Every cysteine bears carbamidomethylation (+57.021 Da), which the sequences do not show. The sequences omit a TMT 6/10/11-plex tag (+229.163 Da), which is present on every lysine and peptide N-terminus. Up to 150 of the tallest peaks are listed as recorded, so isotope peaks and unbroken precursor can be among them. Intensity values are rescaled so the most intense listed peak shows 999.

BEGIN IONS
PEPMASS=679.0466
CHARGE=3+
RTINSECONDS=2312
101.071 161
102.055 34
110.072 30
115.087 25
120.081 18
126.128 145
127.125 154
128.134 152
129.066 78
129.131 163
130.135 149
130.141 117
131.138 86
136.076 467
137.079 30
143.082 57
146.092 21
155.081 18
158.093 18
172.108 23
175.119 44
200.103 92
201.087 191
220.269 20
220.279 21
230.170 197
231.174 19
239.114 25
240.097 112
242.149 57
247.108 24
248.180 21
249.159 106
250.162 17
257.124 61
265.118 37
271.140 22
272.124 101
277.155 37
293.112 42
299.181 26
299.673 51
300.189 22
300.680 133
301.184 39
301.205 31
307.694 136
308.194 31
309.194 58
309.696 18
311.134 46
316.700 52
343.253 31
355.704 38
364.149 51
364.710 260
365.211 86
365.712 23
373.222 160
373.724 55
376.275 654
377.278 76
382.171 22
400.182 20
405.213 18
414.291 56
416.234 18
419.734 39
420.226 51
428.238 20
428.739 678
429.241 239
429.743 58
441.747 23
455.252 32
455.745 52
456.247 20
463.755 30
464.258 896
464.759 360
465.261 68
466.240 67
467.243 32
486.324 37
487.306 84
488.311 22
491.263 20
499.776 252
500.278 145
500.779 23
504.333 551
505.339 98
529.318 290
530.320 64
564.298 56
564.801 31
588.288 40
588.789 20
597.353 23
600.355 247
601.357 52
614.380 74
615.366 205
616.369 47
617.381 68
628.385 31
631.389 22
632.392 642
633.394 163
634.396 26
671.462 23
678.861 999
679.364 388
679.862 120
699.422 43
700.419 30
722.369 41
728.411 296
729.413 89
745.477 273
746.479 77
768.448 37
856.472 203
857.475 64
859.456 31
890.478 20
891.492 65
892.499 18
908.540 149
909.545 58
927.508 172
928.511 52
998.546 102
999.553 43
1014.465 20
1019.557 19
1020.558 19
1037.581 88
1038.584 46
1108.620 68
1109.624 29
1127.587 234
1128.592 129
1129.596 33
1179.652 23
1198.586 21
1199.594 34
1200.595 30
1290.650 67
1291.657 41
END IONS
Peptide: ALDAQQAAEYIQQK (high, 99%)
PTMs: only the fixed ones
Formula: C84[13C]8H149N21[15N]2O28
Calculated monoisotopic mass: 2034.1151 Da
Intensity explained: 55%
Bond coverage: 13 of 13
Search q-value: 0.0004
Protein: Tripartite tricarboxylate transporter substrate binding protein (DQK91_02530, A0A6P1ZLY3)
Location: 290-303
Observed mass: 2034.118 Da
Peptide ends: one end was not made by the enzyme
Fragment assignments: Imm-Q (101.071), Imm-E (102.055), AA-CO internal (115.087), reporter (126.128), reporter (127.125), reporter (128.134), reporter (129.131), reporter (130.135), reporter (130.141), reporter (131.138), Imm-Y (136.076), Imm-Y 13C (137.079), AA internal (143.082), AQ-CO internal (172.108), AQ internal (200.103), AE internal (201.087), intact tag (230.170), intact tag 13C (231.174), IQ internal (242.149), YI-CO internal (249.159), YI-CO internal 13C (250.162), QQ internal (257.124), EY-CO internal (265.118), QAA internal (271.140), AAE internal (272.124), YI internal (277.155), EY internal (293.112), b1 (301.205), y3(2+) (316.700), AEY internal (364.149), y1 (376.275), y1 13C (377.278), QAAE internal (400.182), YIQ internal (405.213), b2 (414.291), y2-H2O (486.324), y2-NH3 (487.306), y2-NH3 13C (488.311), y2 (504.333), y2 13C (505.339), b3 (529.318), b3 13C (530.320), b4 (600.355), b4 13C (601.357), y3-H2O (614.380), y3-NH3 (615.366), y3-NH3 13C (616.369), y3 (632.392), y3 13C (633.394), y3 13C2 (634.396), a5 (700.419), b5 (728.411), b5 13C (729.413), y4 (745.477), y4 13C (746.479), b6 (856.472), b6 13C (857.475), y13-NH3(2+) (859.456), y5 (908.540), y5 13C (909.545), b7 (927.508), b7 13C (928.511), b8 (998.546), b8 13C (999.553), y6 (1037.581), y6 13C (1038.584), y7 (1108.620), y7 13C (1109.624), b9 (1127.587), b9 13C (1128.592), b9 13C2 (1129.596), y8 (1179.652), b10 (1290.650), b10 13C (1291.657)

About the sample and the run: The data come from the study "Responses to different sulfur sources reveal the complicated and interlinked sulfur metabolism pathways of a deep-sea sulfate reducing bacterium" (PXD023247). The sample material stems from Oceanidesulfovibrio marinus. Experimental condition: run type: fraction series; strain: CS1; material: cells. Peptides were generated by digestion with trypsin. Spectra were recorded on Q Exactive Plus using HCD fragmentation.